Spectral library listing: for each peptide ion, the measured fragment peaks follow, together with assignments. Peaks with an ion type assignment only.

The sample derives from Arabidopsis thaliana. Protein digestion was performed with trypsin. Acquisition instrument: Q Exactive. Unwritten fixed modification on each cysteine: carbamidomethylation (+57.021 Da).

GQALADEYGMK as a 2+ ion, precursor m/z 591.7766
    84.05 ... 268 "imm. E-H2O"
    84.08 ... 1000 "imm. K-NH3"
    86.10 ... 932 "imm. L/I"
    88.04 ... 62 "imm. D"
    101.07 ... 136 "imm. Q"
    102.06 ... 126 "imm. E"
    129.10 ... 962 "y1-H2O"
    130.09 ... 279 "y1-NH3"
    136.08 ... 559 "imm. Y"
    147.11 ... 362 "y1"
    157.13 ... 136 "int AL-CO"
    158.09 ... 83 "a2"
    169.06 ... 314 "b2-NH3"
    185.13 ... 43 "int AL"
    186.09 ... 691 "b2"
    240.10 ... 62 "b3-NH3"
    257.12 ... 225 "b3"
    278.15 ... 36 "y2"
    335.17 ... 199 "y3"
    498.24 ... 148 "y4"
    627.28 ... 39 "y5"
    742.30 ... 85 "y6"
    813.34 ... 177 "y7"
    926.42 ... 67 "y8"
    997.47 ... 65 "y9"
Assignment confidence: firm